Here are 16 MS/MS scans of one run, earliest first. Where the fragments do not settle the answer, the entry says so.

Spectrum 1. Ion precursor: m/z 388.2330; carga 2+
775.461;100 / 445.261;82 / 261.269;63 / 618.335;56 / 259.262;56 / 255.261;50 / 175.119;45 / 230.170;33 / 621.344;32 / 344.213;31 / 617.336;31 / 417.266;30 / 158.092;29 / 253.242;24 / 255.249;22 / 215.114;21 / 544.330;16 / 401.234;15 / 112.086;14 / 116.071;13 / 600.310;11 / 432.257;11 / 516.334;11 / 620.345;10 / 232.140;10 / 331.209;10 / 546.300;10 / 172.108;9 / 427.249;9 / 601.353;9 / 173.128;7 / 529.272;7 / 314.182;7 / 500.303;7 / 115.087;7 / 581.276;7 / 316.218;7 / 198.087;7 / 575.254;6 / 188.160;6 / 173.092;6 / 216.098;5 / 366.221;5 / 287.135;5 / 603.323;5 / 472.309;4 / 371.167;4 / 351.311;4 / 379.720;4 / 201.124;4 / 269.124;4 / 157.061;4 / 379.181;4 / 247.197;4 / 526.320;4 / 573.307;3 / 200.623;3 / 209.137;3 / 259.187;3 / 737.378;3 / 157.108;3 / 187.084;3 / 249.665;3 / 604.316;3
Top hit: no peptide assigned

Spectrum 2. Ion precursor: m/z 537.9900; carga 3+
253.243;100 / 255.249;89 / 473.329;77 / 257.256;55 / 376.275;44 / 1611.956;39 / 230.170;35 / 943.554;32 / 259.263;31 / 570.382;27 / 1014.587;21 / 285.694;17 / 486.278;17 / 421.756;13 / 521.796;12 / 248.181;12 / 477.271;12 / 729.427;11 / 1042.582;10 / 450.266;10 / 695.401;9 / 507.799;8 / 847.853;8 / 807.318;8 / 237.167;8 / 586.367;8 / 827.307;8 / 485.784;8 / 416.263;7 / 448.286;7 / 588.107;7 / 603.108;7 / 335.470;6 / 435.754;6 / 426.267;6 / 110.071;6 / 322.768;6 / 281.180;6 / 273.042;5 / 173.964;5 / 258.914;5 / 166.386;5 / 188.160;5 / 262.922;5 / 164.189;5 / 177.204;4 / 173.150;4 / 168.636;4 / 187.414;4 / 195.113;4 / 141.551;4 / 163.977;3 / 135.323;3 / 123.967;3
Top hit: (+229.16)-GRPTASATAPPK(+229.16) - likely
Fragment ions: 376.275 is y1 +K(+229.16) | 473.329 is y2 +P | 237.167 is y2^2 | 570.382 is y3 +P | 285.694 is y3^2 | 435.754 is b7^2 | 486.278 is b8^2 +T | 1042.582 is b9 +A | 521.796 is b9^2 | 426.267 is b2-NH3 | 695.401 is b5-NH3 | 477.271 is b8-H2O^2 | 1014.587 is a9 | 1611.956 is parent | 230.170 is tag ion

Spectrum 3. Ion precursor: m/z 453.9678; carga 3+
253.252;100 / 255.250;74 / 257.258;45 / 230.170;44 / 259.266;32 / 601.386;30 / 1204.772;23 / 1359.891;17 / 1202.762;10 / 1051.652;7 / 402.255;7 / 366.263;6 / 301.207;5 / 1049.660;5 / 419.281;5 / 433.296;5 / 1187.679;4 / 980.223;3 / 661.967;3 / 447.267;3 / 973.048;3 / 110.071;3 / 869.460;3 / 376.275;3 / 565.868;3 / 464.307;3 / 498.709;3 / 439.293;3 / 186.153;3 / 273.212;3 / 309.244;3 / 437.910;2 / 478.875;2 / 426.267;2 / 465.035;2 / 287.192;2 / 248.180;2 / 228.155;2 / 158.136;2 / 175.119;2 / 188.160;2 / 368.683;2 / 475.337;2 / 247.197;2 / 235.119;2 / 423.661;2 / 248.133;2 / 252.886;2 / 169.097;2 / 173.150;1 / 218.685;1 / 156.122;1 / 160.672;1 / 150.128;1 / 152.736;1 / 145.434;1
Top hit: (+229.16)-ATK(+229.16)PAGK(+229.16) - likely
Fragment ions: 376.275 is y1 +K(+229.16) | 433.296 is y2 +G | 601.386 is y4 +PA | 301.207 is b1 +(+229.16)-A | 402.255 is b2 +T | 464.307 is b5^2 +K(+229.16)PA | 273.212 is a1 | 1359.891 is parent | 230.170 is tag ion

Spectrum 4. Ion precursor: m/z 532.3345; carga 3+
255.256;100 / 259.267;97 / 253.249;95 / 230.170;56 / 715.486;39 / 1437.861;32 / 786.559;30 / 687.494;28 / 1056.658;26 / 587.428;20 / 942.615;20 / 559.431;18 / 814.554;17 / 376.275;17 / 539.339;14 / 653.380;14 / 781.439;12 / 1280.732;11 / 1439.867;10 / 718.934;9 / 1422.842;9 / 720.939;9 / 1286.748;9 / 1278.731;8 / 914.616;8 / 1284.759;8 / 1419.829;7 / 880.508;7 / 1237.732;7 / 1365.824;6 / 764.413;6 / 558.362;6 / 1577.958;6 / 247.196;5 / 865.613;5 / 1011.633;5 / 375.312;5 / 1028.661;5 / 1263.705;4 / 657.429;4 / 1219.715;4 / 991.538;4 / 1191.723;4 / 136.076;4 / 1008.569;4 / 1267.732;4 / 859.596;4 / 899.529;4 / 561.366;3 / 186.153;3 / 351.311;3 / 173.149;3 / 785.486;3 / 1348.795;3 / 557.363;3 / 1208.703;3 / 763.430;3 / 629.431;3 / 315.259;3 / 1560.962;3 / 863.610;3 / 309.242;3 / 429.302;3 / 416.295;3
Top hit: (+229.16)-K(+229.16)LNANGYK(+229.16) - toss-up or (+229.16)-K(+229.16)LNAGNYK(+229.16) - long shot
Two adjacent residues could be the other way round.
Fragment ions, assuming the first: 376.275 is y1 +K(+229.16) | 539.339 is y2 +Y | 781.439 is y5 +ANG | 1008.569 is y7 +LN | 587.428 is b1 +(+229.16)-K(+229.16) | 814.554 is b3 +LN | 1056.658 is b6 +ANG | 1219.715 is b7 +Y | 764.413 is y5-NH3 | 991.538 is y7-NH3 | 559.431 is a1 | 786.559 is a3 | 1028.661 is a6 | 1191.723 is a7 | 136.076 is imm. Y | 230.170 is tag ion

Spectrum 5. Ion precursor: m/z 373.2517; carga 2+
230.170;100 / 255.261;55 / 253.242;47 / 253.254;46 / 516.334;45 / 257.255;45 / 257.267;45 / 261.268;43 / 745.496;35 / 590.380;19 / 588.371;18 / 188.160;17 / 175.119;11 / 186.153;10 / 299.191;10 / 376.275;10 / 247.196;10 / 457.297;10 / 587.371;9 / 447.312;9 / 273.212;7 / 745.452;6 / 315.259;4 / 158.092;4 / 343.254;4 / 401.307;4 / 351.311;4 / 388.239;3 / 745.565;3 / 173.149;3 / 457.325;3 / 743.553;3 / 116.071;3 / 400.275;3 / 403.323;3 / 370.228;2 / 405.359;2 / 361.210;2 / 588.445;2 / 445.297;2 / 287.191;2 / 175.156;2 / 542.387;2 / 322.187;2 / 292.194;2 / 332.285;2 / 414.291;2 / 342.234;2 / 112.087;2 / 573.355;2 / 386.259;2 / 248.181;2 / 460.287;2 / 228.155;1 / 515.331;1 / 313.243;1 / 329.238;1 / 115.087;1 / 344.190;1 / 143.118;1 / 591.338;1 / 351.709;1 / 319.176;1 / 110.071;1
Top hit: none found

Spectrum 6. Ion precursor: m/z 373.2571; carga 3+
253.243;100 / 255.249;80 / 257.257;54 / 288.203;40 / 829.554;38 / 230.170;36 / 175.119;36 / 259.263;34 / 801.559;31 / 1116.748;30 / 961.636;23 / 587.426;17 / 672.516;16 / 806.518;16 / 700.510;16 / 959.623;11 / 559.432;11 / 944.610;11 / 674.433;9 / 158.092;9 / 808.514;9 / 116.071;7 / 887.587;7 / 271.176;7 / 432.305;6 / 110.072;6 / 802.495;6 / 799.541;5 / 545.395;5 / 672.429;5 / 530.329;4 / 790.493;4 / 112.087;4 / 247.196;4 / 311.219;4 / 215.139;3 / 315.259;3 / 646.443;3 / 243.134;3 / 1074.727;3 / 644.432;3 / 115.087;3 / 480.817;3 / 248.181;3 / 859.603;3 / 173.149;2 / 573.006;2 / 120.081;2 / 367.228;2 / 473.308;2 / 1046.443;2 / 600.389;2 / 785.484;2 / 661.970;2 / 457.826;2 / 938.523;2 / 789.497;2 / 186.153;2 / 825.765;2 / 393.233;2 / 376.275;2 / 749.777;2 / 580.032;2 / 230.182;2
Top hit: not identified

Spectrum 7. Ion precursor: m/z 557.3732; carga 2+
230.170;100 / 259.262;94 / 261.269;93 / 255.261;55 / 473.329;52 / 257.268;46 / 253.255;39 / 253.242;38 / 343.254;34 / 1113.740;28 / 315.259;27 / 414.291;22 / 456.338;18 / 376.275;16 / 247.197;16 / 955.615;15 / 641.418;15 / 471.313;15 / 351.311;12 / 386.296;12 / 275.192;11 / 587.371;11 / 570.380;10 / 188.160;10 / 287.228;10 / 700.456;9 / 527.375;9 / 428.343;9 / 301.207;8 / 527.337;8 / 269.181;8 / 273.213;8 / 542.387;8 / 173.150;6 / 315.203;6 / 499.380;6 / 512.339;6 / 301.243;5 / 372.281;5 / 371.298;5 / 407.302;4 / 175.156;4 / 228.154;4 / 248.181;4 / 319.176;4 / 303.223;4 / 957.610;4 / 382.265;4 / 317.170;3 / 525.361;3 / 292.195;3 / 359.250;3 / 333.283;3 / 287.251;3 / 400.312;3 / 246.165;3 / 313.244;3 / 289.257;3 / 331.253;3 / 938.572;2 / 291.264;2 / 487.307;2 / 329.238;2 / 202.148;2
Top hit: (+229.16)-AILGGPK(+229.16) - toss-up
Fragment ions: 376.275 is y1 +K(+229.16) | 473.329 is y2 +P | 587.371 is y4 +GG | 700.456 is y5 +L | 301.207 is b1 +(+229.16)-A | 414.291 is b2 +I | 527.375 is b3 +L | 641.418 is b5 +GG | 359.250 is y1-NH3 | 512.339 is y3-H2O | 273.213 is a1 | 386.296 is a2 | 499.380 is a3 | 1113.740 is parent | 230.170 is tag ion

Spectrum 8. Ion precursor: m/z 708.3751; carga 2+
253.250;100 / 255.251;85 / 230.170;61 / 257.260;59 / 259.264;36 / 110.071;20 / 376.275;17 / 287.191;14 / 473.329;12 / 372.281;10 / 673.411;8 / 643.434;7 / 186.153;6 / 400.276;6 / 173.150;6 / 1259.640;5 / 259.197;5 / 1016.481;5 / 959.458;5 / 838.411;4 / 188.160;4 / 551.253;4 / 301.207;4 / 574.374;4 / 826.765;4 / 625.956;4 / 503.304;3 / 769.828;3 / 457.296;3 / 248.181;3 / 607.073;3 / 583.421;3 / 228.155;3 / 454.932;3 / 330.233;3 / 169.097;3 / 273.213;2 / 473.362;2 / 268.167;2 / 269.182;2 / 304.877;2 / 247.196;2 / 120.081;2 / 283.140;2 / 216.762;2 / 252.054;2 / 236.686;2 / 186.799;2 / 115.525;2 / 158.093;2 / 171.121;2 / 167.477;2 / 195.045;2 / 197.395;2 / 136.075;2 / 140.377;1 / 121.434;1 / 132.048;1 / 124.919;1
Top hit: [+229.1629]-GIGPC[+45.9877]YSSK[+229.1629] - long shot
Fragment ions: 376.275 is y1 +K[+229.1629] | 959.458 is y6 | 1016.481 is y7 +G | 287.191 is b1 +[+229.1629]-G | 400.276 is b2 +I | 457.296 is b3 +G | 259.197 is a1 | 372.281 is a2 | 136.075 is imm. Y | 230.170 is tag ion

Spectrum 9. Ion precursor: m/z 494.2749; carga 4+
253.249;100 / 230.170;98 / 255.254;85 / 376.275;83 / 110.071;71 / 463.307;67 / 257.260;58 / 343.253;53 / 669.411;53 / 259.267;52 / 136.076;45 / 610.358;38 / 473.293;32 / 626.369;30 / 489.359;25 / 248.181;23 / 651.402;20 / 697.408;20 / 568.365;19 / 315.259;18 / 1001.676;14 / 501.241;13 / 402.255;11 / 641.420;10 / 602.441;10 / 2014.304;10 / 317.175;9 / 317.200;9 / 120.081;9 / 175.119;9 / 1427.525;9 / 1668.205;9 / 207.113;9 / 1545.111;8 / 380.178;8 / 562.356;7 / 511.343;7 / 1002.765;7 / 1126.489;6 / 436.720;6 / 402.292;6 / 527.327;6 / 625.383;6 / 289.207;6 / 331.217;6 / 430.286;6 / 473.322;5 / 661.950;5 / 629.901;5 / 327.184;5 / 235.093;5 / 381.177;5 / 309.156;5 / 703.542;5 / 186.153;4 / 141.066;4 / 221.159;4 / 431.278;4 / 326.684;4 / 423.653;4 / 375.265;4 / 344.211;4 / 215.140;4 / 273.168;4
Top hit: [+229.1629]-TAAHC[+45.9877]IEYAHLIK[+229.1629] - very likely
Fragment ions: 376.275 is y1 +K[+229.1629] | 489.359 is y2 +I | 602.441 is y3 +L | 331.217 is b1 +[+229.1629]-T | 402.255 is b2 +A | 473.293 is b3 +A | 610.358 is b4 +H | 380.178 is b5^2 +C[+45.9877] | 436.720 is b6^2 +I | 501.241 is b7^2 +E | 110.071 is imm. H | 136.076 is imm. Y | 230.170 is tag ion

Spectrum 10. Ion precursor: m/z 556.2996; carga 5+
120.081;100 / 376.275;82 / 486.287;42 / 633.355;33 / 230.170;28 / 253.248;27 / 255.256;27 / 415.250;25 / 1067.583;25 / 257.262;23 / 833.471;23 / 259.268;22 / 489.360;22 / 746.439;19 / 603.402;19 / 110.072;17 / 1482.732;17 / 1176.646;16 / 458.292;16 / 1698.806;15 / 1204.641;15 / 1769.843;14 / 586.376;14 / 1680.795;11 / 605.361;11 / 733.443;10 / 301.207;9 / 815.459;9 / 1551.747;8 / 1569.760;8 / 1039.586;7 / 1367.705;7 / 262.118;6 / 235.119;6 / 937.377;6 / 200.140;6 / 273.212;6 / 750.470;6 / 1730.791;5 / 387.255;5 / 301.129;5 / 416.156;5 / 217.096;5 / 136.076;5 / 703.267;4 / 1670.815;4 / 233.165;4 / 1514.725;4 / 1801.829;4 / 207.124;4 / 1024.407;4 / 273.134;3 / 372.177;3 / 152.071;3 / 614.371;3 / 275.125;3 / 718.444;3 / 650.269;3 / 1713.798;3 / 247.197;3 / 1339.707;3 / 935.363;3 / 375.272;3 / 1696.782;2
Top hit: no confident match

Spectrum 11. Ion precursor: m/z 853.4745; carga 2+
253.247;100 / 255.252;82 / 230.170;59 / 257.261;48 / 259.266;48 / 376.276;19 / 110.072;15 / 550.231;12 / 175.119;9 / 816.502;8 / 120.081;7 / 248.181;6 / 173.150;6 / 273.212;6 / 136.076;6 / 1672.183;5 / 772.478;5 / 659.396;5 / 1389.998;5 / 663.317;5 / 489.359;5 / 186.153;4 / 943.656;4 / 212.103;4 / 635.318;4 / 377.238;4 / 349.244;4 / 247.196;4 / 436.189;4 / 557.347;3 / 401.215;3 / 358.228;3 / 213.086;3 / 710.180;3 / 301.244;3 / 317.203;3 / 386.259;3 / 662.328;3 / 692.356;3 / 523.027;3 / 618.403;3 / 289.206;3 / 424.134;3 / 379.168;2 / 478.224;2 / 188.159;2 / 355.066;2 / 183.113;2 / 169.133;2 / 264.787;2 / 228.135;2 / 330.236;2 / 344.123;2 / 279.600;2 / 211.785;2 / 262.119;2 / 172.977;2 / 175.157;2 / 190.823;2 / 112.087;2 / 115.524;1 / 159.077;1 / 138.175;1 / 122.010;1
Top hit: [+229.1629]-C[+45.9877]GNLLNPTELK[+229.1629] - very likely
Fragment ions: 376.276 is y1 +K[+229.1629] | 489.359 is y2 +L | 618.403 is y3 +E | 816.502 is y5 +PT | 379.168 is b1 +[+229.1629]-C[+45.9877] | 436.189 is b2 +G | 550.231 is b3 +N | 663.317 is b4 +L | 635.318 is a4 | 230.170 is tag ion

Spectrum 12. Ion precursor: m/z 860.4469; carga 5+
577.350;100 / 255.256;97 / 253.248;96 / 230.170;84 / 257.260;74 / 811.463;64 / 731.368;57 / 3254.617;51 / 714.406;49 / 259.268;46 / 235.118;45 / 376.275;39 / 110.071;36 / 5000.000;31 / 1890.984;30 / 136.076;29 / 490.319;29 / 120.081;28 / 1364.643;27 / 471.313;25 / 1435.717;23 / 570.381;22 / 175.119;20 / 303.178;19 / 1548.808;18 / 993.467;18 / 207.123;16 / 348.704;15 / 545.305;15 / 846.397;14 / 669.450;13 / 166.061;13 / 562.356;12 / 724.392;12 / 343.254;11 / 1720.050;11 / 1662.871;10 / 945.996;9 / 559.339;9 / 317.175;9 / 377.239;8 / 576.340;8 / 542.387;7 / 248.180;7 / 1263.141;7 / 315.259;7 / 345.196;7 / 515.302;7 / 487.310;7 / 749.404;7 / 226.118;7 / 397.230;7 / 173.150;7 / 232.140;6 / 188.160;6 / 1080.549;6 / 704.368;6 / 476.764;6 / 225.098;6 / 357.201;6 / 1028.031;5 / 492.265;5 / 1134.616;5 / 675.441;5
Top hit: no peptide assigned

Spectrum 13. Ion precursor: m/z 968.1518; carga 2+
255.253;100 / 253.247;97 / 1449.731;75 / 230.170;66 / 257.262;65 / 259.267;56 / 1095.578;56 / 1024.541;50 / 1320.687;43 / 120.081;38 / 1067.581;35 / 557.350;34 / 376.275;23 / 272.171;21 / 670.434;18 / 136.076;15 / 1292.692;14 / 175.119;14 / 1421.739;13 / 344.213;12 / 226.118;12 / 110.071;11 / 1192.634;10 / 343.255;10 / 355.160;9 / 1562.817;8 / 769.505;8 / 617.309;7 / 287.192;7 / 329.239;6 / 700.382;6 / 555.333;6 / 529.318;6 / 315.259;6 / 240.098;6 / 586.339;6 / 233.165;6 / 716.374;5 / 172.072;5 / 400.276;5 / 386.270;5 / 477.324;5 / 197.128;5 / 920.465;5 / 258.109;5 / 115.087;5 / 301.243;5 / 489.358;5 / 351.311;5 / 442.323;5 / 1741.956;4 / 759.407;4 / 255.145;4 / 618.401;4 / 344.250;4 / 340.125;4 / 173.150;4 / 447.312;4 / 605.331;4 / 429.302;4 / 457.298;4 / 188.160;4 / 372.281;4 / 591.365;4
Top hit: no reliable match

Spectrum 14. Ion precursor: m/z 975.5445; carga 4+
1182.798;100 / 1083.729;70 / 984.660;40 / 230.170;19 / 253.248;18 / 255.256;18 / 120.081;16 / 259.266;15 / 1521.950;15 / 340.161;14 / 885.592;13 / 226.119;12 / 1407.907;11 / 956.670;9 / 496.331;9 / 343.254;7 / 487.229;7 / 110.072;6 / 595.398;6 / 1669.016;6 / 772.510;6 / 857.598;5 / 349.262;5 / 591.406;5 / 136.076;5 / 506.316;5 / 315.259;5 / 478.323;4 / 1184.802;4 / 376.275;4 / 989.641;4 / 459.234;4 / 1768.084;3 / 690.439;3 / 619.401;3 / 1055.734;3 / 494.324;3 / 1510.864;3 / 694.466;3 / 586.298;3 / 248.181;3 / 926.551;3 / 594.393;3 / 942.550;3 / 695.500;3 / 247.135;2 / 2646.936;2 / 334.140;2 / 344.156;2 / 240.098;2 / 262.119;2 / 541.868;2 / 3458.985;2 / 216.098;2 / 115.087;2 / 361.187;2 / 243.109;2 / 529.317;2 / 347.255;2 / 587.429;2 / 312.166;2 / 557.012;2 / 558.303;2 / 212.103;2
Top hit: none found

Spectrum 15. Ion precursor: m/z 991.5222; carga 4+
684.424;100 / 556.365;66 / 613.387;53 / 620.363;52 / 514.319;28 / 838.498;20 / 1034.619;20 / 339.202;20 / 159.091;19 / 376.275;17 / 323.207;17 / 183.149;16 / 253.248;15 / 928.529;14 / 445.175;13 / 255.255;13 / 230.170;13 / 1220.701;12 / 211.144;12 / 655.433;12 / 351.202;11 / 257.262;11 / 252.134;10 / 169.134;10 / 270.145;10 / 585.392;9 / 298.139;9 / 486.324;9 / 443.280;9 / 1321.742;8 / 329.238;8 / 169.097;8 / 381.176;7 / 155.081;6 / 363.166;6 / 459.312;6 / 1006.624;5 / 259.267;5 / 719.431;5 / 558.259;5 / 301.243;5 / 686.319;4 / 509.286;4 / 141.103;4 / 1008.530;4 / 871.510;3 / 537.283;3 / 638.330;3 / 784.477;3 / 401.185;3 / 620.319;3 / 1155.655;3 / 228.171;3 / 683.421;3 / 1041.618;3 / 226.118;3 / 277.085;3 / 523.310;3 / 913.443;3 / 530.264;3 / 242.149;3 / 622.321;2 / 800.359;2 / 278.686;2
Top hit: unassigned

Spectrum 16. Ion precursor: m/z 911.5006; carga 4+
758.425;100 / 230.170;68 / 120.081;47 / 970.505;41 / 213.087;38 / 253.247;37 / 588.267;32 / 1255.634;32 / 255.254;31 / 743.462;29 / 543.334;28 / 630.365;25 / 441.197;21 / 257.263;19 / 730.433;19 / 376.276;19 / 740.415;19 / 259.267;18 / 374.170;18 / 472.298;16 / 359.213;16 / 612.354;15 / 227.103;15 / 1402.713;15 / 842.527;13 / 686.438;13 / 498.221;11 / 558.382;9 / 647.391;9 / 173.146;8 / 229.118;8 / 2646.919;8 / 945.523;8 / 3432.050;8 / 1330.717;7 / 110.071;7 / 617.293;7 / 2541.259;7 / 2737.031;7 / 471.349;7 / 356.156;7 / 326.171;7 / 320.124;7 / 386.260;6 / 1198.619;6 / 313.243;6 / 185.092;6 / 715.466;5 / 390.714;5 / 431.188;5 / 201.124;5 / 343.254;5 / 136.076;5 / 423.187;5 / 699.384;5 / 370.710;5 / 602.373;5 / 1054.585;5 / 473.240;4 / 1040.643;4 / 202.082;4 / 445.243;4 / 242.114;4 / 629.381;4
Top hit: not identified

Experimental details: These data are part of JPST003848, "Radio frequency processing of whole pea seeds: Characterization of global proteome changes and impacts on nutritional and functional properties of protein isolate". Sampled organism(s): Lathyrus oleraceus subsp. oleraceus. Digestion enzyme: trypsin. Instrument of acquisition: Q Exactive.